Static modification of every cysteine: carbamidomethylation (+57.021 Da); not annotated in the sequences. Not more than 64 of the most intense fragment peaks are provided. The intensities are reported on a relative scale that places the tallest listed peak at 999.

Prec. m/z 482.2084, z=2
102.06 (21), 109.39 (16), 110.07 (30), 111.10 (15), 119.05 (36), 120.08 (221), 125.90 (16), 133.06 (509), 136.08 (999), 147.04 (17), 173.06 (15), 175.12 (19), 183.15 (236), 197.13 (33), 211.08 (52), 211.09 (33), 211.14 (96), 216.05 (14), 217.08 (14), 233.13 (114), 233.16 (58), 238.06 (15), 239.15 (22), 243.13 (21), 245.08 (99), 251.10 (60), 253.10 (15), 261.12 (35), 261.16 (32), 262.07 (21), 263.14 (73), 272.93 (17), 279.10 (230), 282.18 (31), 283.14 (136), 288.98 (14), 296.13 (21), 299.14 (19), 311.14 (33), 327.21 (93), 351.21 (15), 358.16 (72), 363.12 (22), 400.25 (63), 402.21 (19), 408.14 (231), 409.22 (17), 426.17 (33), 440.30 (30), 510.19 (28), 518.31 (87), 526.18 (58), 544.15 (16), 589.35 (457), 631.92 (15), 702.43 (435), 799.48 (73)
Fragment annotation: y(1) +N (133.06), y(2) +Y (296.13), b(2) +YD (279.10), b(3) +E (408.14), y(3)-NH3 (426.17), a(2) (251.10), int. DE-CO (217.08), int. IF-CO (233.16), int. EI (243.13), int. DE (245.08), int. IF (261.16), int. FY-CO (283.14), int. FY (311.14), int. DEI (358.16), E immonium (102.06), F immonium (120.08), Y immonium (136.08)
Proposed peptide: YDEIFYN - moderate, 75%

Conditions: Species: Homo sapiens. Label-free quantitative proteomics of microvessels isolated from human brain samples to measure drug-metabolizing enzymes, transporters and other proteins for use in physiologically based pharmacokinetic models. The samples are individual donor brains. The sample: material: brain microvessels; extract: tryptic peptides (FASP). Cleaved with trypsin. Mass spectrometer: Q Exactive HF. Fragmentation method: HCD.